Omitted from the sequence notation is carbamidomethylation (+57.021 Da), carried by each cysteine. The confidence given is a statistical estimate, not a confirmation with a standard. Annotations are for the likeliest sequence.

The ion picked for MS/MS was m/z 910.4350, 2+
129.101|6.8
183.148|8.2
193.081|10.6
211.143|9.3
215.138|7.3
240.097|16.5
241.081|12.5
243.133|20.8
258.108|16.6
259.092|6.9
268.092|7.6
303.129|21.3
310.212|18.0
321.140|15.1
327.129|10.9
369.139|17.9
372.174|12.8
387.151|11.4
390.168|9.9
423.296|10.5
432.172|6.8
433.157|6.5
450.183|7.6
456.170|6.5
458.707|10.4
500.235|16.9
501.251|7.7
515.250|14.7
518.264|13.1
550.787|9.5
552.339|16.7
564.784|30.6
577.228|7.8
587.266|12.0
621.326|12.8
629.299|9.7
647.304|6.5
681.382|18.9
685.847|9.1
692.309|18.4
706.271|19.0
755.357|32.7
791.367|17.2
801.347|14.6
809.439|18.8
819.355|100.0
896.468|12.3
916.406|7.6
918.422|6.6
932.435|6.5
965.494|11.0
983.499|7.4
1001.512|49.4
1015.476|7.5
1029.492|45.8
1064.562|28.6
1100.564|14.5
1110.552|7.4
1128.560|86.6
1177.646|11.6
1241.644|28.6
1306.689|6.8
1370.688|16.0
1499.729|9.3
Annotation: y2 +SS (193.081), y3 +Q (321.140), y4 +E (450.183), y6 +LE (692.309), y9 +PLV (1001.512), b5 (577.228), b6 +E (706.271), b7 +L (819.355), b8 +P (916.406), b8^2 (458.707), b9 +L (1029.492), b9^2 (515.250), b10 +V (1128.560), b10^2 (564.784), b11 +L (1241.644), b11^2 (621.326), b12 +E (1370.688), b12^2 (685.847), b13 +E (1499.729), y3-H2O (303.129), y4-H2O (432.172), y4-NH3 (433.157), y9-H2O (983.499), b7-CH4SO (755.357), b7-H2O (801.347), b9-CH4SO (965.494), b10-CH4SO (1064.562), b10-H2O (1110.552), b11-CH4SO (1177.646), b12-CH4SO (1306.689), a10 (1100.564), int(LP-CO) (183.148), int(LP) (211.143), int(EL-CO) (215.138), int(EQ-H2O) (240.097), int(EE-H2O) (241.081), int(EL) (243.133), int(EQ) (258.108), int(EE) (259.092), int(PLV) (310.212), int(EEQ-H2O) (369.139), int(LEE) (372.174), int(EEQ) (387.151), int(M[Oxidation]EL) (390.168), int(LPLV) (423.296), int(LEEQ) (500.235), int(KM[Oxidation]EL) (518.264), int(PLVLE) (552.339), int(PLVLEE) (681.382)
Candidate sequences:
1. GDEKM[Oxidation]ELPLVLEEQSS (firm, 99%)
Modified residues: oxidation on M5 | Chemical formula: C76H126N18O31S | Theoretical neutral mass: 1818.8557 Da | Share of listed intensity explained: 86% | Bond coverage: 10 of 15 | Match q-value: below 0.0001 | Source protein: Protease Do-like 8 (KIW84_011892, A0A9D5BG97) | Species: Pisum sativum | Precursor neutral mass: 1818.855 Da | Order not shown by the fragments: G1-M5

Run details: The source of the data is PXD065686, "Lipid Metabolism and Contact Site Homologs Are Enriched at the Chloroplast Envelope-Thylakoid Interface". Taxon: Lathyrus oleraceus. Sample conditions: material: chloroplast membrane fraction; extract: sucrose gradient membrane fraction, in-gel tryptic digest. Proteins were proteolysed with trypsin. For these measurements the instrument was Orbitrap Eclipse.